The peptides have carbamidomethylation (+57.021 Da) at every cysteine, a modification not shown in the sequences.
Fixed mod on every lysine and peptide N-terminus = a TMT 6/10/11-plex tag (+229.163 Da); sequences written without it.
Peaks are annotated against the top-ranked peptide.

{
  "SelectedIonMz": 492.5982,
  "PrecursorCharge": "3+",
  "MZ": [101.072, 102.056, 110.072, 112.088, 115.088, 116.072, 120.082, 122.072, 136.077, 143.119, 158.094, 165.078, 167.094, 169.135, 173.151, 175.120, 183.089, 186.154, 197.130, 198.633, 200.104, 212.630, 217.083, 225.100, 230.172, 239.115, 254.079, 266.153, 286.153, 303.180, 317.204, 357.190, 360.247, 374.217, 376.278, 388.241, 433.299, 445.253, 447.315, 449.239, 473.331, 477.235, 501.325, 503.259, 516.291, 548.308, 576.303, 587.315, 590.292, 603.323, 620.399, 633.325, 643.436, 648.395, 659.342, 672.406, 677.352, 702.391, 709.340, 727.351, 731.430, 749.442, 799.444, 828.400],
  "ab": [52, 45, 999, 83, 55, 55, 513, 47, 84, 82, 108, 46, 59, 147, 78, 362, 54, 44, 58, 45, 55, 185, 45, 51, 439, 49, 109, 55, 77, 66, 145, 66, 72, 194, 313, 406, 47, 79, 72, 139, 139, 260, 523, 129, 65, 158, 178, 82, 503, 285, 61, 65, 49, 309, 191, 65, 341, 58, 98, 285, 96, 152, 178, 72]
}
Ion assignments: 175.120 (y(1)) | 303.180 (y(2)) | 374.217 (y(3)) | 503.259 (y(4)) | 590.292 (y(5)) | 727.351 (y(6)) | 828.400 (y(7)) | 317.204 (b(1)) | 388.241 (b(2)) | 501.325 (b(3)) | 648.395 (b(4)) | 749.442 (b(5)) | 587.315 (b(9) 2+) | 158.094 (y(1)-NH3) | 286.153 (y(2)-NH3) | 357.190 (y(3)-NH3) | 709.340 (y(6)-H2O) | 731.430 (b(5)-H2O) | 360.247 (a(2)) | 473.331 (a(3)) | 620.399 (a(4)) | 200.104 (internal AQ) | 217.083 (internal SE) | 225.100 (internal HS) | 239.115 (internal TH) | 101.072 (imm(Q)) | 102.056 (imm(E)) | 110.072 (imm(H)) | 112.088 (imm(R-NH3)) | 120.082 (imm(F)) | 230.172 (tag ion)
Top hit: SAIFTHSEAQR
Reliability: almost certain, 99%
Modified residues: only the fixed ones; Theoretical neutral mass: 1474.7731 Da; Mass error: -0.2 ppm; Bonds covered: 10 of 10; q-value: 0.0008; From protein: Peptide methionine sulfoxide reductase MsrA (msrA, Q0K7Y7); Position in protein: 99-109; Species: Cupriavidus necator; Neutral mass: 1474.773 Da; Stretches of unproven order: none

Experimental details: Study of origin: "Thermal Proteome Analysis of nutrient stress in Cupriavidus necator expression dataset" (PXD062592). Origin (species): Cupriavidus necator H16. Experimental condition: strain: H16; material: cells. Digestion of the proteins employed trypsin. Data were collected on Q Exactive. Fragment m/z values are singly charged equivalents where a charge could be assigned, and as recorded otherwise.